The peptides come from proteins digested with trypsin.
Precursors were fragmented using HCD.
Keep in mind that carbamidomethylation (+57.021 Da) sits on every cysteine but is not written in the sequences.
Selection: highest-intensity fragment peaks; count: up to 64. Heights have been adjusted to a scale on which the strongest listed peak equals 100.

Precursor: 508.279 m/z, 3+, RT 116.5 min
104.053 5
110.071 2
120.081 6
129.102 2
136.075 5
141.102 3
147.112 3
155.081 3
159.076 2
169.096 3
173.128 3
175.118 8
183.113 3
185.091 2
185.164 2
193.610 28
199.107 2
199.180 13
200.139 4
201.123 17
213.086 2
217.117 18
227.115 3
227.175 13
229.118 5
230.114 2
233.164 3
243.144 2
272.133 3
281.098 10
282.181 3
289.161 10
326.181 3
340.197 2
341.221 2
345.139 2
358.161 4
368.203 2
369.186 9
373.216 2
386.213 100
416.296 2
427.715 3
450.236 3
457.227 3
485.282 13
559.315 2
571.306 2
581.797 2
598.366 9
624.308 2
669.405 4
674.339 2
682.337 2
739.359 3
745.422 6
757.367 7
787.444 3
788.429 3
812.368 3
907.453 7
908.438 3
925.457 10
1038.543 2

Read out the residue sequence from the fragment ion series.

The neutral mass calculated from the precursor m/z 508.279 and charge 3+ is 1521.815 Da.

With water plus a proton (19.018) as the starting point, the y ladder from the C-terminus reads:
y1 175.118: +156.100 = R
y? 289.161: +114.043 = a mass that would fit N, or G + G
y? 386.213: +97.052 = P
y? 485.282: +99.069 = V
y? 598.366: +113.084 = L/I
y? 669.405: +71.039 = A
Going from the last y ion to the whole peptide (MH+): 853.42 = a stretch that the mass alone does not identify

b series, reading in from the N-terminus, initial value a proton (1.007):
b2 227.175: +226.168 = a mass that would fit L/I + L/I
b? 571.306: +344.131 = a stretch that the mass alone does not identify
b? 757.367: +186.061 = a gap that could be W, or A + D, or E + G
b? 925.457: +168.090 = a gap that could be A + P
b? 1038.543: +113.086 = L/I

Across the two ladders, b 757.367 to the complement of y 669.405: 97.06 = P

From these steps alone: <gap 226.168><gap 344.131><gap 186.061>PALVP<gap 114.043>R. L is written for L/I.

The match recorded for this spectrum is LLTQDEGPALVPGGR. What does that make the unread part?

The gap of 226.168 is LL, calculated 226.168.
The gap of 344.131 is TQD, calculated 344.133.
The gap of 186.061 is EG, calculated 186.064.
The gap of 114.043 is GG, calculated 114.043.
The peptide's calculated mass is 1521.815 Da.

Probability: 99%
Fragment ions: 175.118 (y1 +R), 289.161 (y3 +GG), 386.213 (y4 +P), 193.610 (y4++), 485.282 (y5 +V), 243.144 (y5++), 598.366 (y6 +L), 669.405 (y7 +A), 227.175 (b2 +LL), 571.306 (b5 +TQD), 757.367 (b7 +EG), 925.457 (b9 +PA), 1038.543 (b10 +L), 272.133 (y3-NH3), 368.203 (y4-H2O), 369.186 (y4-NH3), 682.337 (b6-H2O), 739.359 (b7-H2O), 907.453 (b9-H2O), 908.438 (b9-NH3), 199.180 (a2), 141.102 (PA-CO internal), 155.081 (GP internal), 169.096 (PA internal), 230.114 (TQ internal), 282.181 (PAL internal), 345.139 (TQD internal)